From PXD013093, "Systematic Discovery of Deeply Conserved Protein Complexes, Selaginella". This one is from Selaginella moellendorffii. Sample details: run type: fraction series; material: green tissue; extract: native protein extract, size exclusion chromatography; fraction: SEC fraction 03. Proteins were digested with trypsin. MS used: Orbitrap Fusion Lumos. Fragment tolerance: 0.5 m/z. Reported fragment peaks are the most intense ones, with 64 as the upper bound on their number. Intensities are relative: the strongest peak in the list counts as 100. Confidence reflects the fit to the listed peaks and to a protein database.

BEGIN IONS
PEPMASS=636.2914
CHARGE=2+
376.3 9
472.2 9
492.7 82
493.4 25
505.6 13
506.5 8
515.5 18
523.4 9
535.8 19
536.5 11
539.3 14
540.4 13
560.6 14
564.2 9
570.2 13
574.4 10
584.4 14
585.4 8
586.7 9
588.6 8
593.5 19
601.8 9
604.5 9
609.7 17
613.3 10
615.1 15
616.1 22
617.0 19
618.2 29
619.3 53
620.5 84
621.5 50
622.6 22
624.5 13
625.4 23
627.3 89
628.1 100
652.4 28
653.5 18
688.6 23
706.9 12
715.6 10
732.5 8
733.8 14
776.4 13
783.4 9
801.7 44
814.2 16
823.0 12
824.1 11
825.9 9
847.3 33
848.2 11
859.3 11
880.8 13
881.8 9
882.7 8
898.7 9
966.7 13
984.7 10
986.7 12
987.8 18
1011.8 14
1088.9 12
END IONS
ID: DFEM(ox)LPFGSGR
Probability correct: 0.98
Elemental formula: C56H82N14O18S | Monoisotopic mass: 1270.5652 Da | Precursor mass error: +2.4 ppm | Bond coverage: 4 of 10 | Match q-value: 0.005 | Observed mass: 1270.568 Da
Peak assignments:
- 376.3: y4
- 523.4: y5
- 620.5: y6
- 539.3: b4
- 652.4: b5
- 627.3: prec-18^2+